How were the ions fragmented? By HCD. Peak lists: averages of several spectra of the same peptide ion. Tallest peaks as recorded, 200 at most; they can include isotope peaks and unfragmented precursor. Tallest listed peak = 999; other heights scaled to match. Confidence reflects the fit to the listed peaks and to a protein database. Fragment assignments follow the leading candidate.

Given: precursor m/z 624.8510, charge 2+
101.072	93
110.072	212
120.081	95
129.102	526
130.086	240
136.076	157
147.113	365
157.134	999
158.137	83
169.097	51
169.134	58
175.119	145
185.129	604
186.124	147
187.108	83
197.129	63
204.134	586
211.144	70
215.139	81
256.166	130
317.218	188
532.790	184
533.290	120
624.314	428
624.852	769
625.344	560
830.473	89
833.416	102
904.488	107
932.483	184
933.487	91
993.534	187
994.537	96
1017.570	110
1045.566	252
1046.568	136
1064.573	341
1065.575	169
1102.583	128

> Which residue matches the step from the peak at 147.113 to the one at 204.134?
Between the peaks lies a gap of 57.021, matching glycine (G), for which the residue mass is 57.021.

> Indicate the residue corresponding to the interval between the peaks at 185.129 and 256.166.
Peak-to-peak difference 71.037; matches alanine (A), residue mass 71.037.

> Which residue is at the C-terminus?
K, that is, lysine.

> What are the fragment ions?
147.113 y1 +K | 204.134 y2 +G | 317.218 y3 +L | 830.473 y7 | 993.534 y8 +Y | 1064.573 y9 +A | 532.790 y9(2+) | 185.129 b2 +AL | 256.166 b3 +A | 833.416 b7 | 932.483 b8 +V | 1045.566 b9 +L | 1102.583 b10 +G | 129.102 y1-H2O | 130.086 y1-NH3 | 186.124 y2-H2O | 187.108 y2-NH3 | 157.134 a2 | 904.488 a8 | 1017.570 a9 | 624.852 prec(2+) | 136.076 imm Y | 158.137 a2 isotope | 533.290 y9(2+) isotope | 625.344 prec(2+) isotope | 933.487 b8 isotope | 994.537 y8 isotope | 1046.568 b9 isotope | 1065.575 y9 isotope

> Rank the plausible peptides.
ALAYEREVLGK
How sure: 99%

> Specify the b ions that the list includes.
b2, b3, b7, b8, b9 and b10.